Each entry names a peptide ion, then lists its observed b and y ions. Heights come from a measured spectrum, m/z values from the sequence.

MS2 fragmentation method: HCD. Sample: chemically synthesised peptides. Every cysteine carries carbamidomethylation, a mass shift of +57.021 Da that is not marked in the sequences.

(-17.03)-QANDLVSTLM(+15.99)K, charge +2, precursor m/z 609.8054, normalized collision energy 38
> 147.113 10.0 "y_1"
> 183.076 11.0 "b_2"
> 294.148 30.0 "y_2"
> 297.119 44.0 "b_3"
> 407.232 11.0 "y_3"
> 412.146 100.0 "b_4"
> 508.280 7.0 "y_4"
> 525.230 8.0 "b_5"
> 595.312 33.0 "y_5"
> 624.299 1.0 "b_6"
> 694.380 17.0 "y_6"
> 807.464 2.0 "y_7"

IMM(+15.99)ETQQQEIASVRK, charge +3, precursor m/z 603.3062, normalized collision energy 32
> 147.113 17.0 "y_1"
> 245.132 28.0 "b_2"
> 280.679 5.0 "y_5^2+"
> 303.214 16.0 "y_2"
> 337.221 8.0 "y_6^2+"
> 392.167 18.0 "b_3"
> 401.743 3.0 "y_7^2+"
> 402.282 9.0 "y_3"
> 465.772 5.0 "y_8^2+"
> 489.314 38.0 "y_4"
> 521.210 6.0 "b_4"
> 529.801 3.0 "y_9^2+"
> 560.352 100.0 "y_5"
> 593.831 7.0 "y_10^2+"
> 622.258 5.0 "b_5"
> 644.354 30.0 "y_11^2+"
> 673.436 55.0 "y_6"
> 708.876 36.0 "y_12^2+"
> 782.393 85.0 "y_13^2+"
> 802.478 48.0 "y_7"
> 847.914 40.0 "y_14^2+"
> 878.375 6.0 "b_7"
> 930.537 33.0 "y_8"
> 1058.595 18.0 "y_9"
> 1135.476 5.0 "b_9"
> 1186.654 7.0 "y_10"
> 1287.702 7.0 "y_11"

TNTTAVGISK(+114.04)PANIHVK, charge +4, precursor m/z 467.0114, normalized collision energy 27
> 147.113 10.0 "y_1"
> 216.098 18.0 "b_2"
> 246.181 5.0 "y_2"
> 317.146 4.0 "b_3"
> 369.880 6.0 "y_9^3+"
> 383.240 8.0 "y_3"
> 389.732 17.0 "y_7^2+"
> 407.575 3.0 "y_10^3+"
> 418.193 2.0 "b_4"
> 426.582 3.0 "y_11^3+"
> 459.605 2.0 "y_12^3+"
> 489.230 15.0 "b_5"
> 496.324 4.0 "y_4"
> 510.801 15.0 "y_8^2+"
> 544.291 2.0 "b_10^2+"
> 554.317 47.0 "y_9^2+"
> 588.299 3.0 "b_6"
> 610.859 10.0 "y_10^2+"
> 639.370 47.0 "y_11^2+"
> 645.320 5.0 "b_7"
> 681.404 7.0 "y_6"
> 688.904 11.0 "y_12^2+"
> 724.423 10.0 "y_13^2+"
> 774.946 5.0 "y_14^2+"
> 778.457 100.0 "y_7"
> 1107.627 5.0 "y_9"

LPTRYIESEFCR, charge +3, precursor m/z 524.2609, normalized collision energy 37
> 175.119 14.0 "y_1"
> 211.144 2.0 "b_2"
> 316.182 4.0 "b_5^2+"
> 335.150 9.0 "y_2"
> 468.293 4.0 "b_4"
> 482.218 29.0 "y_3"
> 611.261 12.0 "y_4"
> 630.296 5.0 "y_9^2+"
> 631.356 11.0 "b_5"
> 680.819 39.0 "y_10^2+"
> 698.293 37.0 "y_5"
> 729.346 100.0 "y_11^2+"
> 827.335 18.0 "y_6"
> 873.483 1.0 "b_7"
> 940.419 6.0 "y_7"
> 1103.483 10.0 "y_8"

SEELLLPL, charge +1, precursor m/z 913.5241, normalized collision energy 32
> 217.082 25.0 "b_2"
> 229.155 48.0 "y_2"
> 342.239 12.0 "y_3"
> 346.124 76.0 "b_3"
> 459.209 100.0 "b_4"
> 572.293 54.0 "b_5"
> 685.377 6.0 "b_6"

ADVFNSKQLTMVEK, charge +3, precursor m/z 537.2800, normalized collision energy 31
> 147.113 27.0 "y_1"
> 187.071 47.0 "b_2"
> 276.155 29.0 "y_2"
> 286.140 21.0 "b_3"
> 375.224 20.0 "y_3"
> 433.208 1.0 "b_4"
> 488.778 9.0 "y_8^2+"
> 506.264 18.0 "y_4"
> 532.294 16.0 "y_9^2+"
> 589.316 52.0 "y_10^2+"
> 607.312 37.0 "y_5"
> 662.850 100.0 "y_11^2+"
> 712.384 63.0 "y_12^2+"
> 720.396 23.0 "y_6"
> 762.378 4.0 "b_7"
> 769.898 41.0 "y_13^2+"
> 848.455 29.0 "y_7"
> 890.437 6.0 "b_8"
> 976.550 10.0 "y_8"
> 1063.582 14.0 "y_9"
> 1177.625 8.0 "y_10"

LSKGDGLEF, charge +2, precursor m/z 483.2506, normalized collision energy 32
> 166.086 100.0 "y_1"
> 201.123 5.0 "b_2"
> 295.129 2.0 "y_2"
> 329.218 1.0 "b_3"
> 386.240 2.0 "b_4"
> 501.267 6.0 "b_5"
> 558.288 25.0 "b_6"
> 671.372 21.0 "b_7"
> 765.378 7.0 "y_7"
> 800.415 14.0 "b_8"
> 852.410 12.0 "y_8"